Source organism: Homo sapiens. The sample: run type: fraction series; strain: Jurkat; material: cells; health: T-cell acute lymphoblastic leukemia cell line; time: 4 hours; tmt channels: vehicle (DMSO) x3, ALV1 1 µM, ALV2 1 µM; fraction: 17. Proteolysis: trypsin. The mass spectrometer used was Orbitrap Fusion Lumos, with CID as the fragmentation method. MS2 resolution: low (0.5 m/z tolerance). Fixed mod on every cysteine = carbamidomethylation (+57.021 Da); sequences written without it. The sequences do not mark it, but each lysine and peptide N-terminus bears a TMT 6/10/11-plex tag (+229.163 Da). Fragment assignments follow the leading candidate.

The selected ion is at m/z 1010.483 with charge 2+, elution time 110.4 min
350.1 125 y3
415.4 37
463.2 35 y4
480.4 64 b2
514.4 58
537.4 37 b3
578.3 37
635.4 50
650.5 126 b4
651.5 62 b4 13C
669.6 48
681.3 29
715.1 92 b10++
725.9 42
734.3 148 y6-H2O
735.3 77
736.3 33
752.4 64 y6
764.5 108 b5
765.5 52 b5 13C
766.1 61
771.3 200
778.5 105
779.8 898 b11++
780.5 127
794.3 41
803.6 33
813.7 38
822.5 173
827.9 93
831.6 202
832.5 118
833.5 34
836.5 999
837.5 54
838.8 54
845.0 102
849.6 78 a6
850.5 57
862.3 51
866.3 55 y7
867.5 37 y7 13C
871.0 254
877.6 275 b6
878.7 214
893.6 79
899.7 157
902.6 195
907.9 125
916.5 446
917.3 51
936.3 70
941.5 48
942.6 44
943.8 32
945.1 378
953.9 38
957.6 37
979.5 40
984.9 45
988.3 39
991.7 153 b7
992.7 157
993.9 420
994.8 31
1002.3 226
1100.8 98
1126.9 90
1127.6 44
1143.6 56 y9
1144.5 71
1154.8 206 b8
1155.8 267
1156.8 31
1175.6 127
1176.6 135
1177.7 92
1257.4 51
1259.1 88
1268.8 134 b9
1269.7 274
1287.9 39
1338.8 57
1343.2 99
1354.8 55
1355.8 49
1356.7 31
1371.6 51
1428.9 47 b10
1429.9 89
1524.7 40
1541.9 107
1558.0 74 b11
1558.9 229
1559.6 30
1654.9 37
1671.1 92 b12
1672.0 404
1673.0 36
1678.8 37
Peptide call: LHGLNINYNCEICGN
P(correct): 99%
Modifications: only the fixed ones | Chemical formula: C82[13C]4H135N24[15N]O27S2 | Monoisotopic mass: 2018.9505 Da | Explained intensity: 25% | Species: Homo sapiens | Measured neutral mass: 2018.951 Da | Termini: one end was not made by the enzyme | Stretches of unproven order: L1-H2, C13-N15